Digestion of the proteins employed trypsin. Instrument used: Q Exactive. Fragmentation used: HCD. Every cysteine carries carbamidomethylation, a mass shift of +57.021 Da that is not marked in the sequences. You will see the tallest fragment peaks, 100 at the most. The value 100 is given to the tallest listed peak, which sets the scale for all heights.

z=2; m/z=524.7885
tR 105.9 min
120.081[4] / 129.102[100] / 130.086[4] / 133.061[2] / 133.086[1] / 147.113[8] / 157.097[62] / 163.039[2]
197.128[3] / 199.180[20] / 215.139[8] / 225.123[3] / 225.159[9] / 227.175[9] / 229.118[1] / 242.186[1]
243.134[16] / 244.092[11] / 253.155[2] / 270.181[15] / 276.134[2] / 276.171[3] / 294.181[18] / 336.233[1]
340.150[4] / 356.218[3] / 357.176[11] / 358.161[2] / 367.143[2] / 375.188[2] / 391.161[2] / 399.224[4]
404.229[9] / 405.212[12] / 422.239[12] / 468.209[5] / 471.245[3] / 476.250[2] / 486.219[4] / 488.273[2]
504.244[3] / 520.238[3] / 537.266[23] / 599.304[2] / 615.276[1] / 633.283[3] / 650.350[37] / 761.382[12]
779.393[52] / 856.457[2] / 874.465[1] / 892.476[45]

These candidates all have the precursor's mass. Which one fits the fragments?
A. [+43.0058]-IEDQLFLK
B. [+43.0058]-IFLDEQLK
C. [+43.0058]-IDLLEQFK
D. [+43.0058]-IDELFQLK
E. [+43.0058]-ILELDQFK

Candidate E. How many b and y ions does each candidate match? 3 for A, 3 for B, 5 for C, 3 for D and 10 for E.

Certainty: good
Ions assigned: imm(F) = 120.081 | a1 = 129.102 | y1-17 = 130.086 | y1 = 147.113 | b1 = 157.097 | internal LE-28 = 215.139 | internal LE-18 = 225.123 | internal LD = 229.118 | a2 = 242.186 | internal LE = 243.134 | internal DQ = 244.092 | b2 = 270.181 | internal QF = 276.134 | y2-18 = 276.171 | y2 = 294.181 | internal ELD-18 = 340.150 | internal LEL = 356.218 | internal LDQ = 357.176 | internal ELD = 358.161 | internal DQF = 391.161 | b3 = 399.224 | y3-18 = 404.229 | y3-17 = 405.212 | y3 = 422.239 | internal LELD = 471.245 | internal ELDQ = 486.219 | internal LDQF = 504.244 | y4-17 = 520.238 | y4 = 537.266 | y5 = 650.350 | y6-18 = 761.382 | y6 = 779.393 | y7-18 = 874.465 | y7 = 892.476